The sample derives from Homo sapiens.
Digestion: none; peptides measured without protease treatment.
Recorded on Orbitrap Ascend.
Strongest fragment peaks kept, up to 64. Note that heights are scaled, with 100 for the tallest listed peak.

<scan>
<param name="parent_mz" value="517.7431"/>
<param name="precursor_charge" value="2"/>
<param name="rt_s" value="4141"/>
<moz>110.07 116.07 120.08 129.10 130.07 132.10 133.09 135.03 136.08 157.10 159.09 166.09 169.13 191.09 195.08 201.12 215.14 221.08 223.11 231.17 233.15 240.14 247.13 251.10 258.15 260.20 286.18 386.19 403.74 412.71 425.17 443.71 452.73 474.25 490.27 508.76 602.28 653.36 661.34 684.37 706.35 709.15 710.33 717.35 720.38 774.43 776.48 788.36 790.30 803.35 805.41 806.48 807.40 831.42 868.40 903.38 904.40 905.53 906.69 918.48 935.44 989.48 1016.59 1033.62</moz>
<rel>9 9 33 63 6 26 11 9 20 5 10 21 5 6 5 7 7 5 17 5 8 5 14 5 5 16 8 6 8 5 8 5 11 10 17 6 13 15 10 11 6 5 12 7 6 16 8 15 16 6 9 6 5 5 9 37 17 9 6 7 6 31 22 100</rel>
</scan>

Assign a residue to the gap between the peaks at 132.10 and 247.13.
A residue mass of 115.03, that of aspartate (D), matches the observed gap of 115.03.

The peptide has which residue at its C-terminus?
Leucine or isoleucine (L/I)

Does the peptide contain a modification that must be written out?
None to report.

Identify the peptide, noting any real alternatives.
{"KEGDTAWDL": "95%"}

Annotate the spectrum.
| m/z | ion |
|---|---|
| 132.10 | y1 |
| 159.09 | imm W |
| 240.14 | b2-H2O |
| 247.13 | y2 |
| 258.15 | b2 |
| 602.28 | b6 |
| 788.36 | b7 |
| 903.38 | b8 |